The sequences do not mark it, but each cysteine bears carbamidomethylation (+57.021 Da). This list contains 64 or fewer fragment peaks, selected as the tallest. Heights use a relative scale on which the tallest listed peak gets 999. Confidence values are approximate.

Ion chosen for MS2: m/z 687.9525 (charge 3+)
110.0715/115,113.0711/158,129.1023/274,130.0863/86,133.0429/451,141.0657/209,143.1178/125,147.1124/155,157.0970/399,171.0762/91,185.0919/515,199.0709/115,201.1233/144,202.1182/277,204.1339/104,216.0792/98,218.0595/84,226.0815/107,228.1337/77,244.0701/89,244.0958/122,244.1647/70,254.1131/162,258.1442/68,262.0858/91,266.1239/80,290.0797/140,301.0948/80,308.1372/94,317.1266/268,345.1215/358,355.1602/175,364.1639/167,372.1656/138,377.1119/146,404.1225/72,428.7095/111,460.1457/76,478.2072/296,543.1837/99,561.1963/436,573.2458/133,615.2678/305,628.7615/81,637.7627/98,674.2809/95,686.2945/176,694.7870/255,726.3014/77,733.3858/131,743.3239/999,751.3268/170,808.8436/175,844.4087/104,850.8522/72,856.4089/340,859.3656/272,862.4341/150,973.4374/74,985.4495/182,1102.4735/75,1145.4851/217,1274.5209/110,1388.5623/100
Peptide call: (+26.02)-TGCTDINECEIGAHNCGK (probable)
Mods: an acetaldehyde adduct on the N-terminus | Mass error: +0.3 ppm | Explained intensity: 75% | Cleavages seen: 15 of 17 | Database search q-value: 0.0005 | Species: Homo sapiens
Peak assignments: 110.07 -> H immonium, 129.10 -> y_1-H2O, 130.09 -> y_1-NH3, 133.04 -> C(cam) immonium, 147.11 -> y_1, 157.10 -> a_2, 185.09 -> b_2, 204.13 -> y_2, 218.06 -> internal-GC, 228.13 -> internal-IN, 262.09 -> internal-CT, 266.12 -> internal-GAH, 290.08 -> internal-EC, 308.14 -> y_5 2+, 317.13 -> a_3, 345.12 -> b_3, 364.16 -> y_3, 372.17 -> y_7 2+, 377.11 -> internal-CTD, 404.12 -> internal-NEC, 428.71 -> y_8 2+, 478.21 -> y_4, 543.18 -> b_5-H2O, 561.20 -> b_5, 573.25 -> y_10 2+, 615.27 -> y_5, 628.76 -> y_11-H2O 2+, 637.76 -> y_11 2+, 674.28 -> b_6, 694.79 -> y_12 2+, 726.30 -> y_7-NH3, 743.32 -> y_7, 751.33 -> y_13 2+, 808.84 -> y_14 2+, 850.85 -> y_15-NH3 2+, 856.41 -> y_8, 859.37 -> y_15 2+, 985.45 -> y_9, 1145.49 -> y_10, 1274.52 -> y_11, 1388.56 -> y_12

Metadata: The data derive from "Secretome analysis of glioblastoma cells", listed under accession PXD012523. Biological source: Homo sapiens. Sample conditions: strain: LN308 glioblastoma cell line; material: conditioned medium (secretome); medium: serum-free DMEM; extract: ethanol-precipitated proteins, tryptic digest. The enzyme used for digestion was trypsin. Instrument and fragmentation method: Q Exactive, HCD.